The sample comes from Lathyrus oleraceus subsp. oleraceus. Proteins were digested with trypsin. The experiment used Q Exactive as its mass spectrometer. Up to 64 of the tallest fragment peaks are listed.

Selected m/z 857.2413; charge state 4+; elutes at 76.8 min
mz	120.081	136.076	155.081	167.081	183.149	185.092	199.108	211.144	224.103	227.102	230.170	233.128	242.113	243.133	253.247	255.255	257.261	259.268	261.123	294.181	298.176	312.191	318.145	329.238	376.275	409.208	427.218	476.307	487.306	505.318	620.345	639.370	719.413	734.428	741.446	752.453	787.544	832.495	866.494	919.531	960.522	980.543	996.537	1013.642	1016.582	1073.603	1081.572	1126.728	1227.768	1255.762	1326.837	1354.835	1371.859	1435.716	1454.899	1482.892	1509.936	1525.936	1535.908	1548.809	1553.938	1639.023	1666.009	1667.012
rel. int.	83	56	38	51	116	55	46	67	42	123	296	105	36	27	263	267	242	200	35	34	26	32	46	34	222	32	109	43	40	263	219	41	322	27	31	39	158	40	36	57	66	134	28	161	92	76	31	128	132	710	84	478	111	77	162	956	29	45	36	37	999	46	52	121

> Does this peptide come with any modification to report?
Yes, the peptide is modified: a TMT 6/10/11-plex tag on the N-terminus, a TMT 6/10/11-plex tag on K3 and a TMT 6/10/11-plex tag on K25.

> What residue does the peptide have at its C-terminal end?
The residue is lysine (K).

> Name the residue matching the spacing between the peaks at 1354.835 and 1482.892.
Spacing 128.057 -> glutamine (Q), residue mass 128.059.

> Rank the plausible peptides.
[TMT6plex]-SIK[TMT6plex]PELEVQAIPITDPYGPSIVDEK[TMT6plex] (99%)

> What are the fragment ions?
- immonium Y, 136.076
- int(GP), 155.081
- int(PS-H2O), 167.081
- int(IP-CO), 183.149
- int(PS), 185.092
- int(PE-CO), 199.108
- int(IP), 211.144
- int(GPS-H2O), 224.103
- int(PE), 227.102
- intact tag, 230.170
- int(PY-CO), 233.128
- int(GPS), 242.113
- int(EL), 243.133
- int(PY), 261.123
- int(PIT-H2O), 294.181
- int(PSI), 298.176
- int(PIT), 312.191
- int(PYG), 318.145
- y_1, 376.275
- int(PITD), 427.218
- y_2-H2O, 487.306
- y_2, 505.318
- y_3, 620.345
- y_4, 719.413
- b_3, 787.544
- y_5, 832.495
- y_6, 919.531
- b_5, 1013.642
- y_7, 1016.582
- y_8, 1073.603
- b_6, 1126.728
- a_7, 1227.768
- b_7, 1255.762
- a_8, 1326.837
- b_8, 1354.835
- a_9, 1454.899
- b_9, 1482.892
- a_10, 1525.936
- b_10-H2O, 1535.908
- b_10, 1553.938
- a_11, 1639.023
- b_11, 1667.012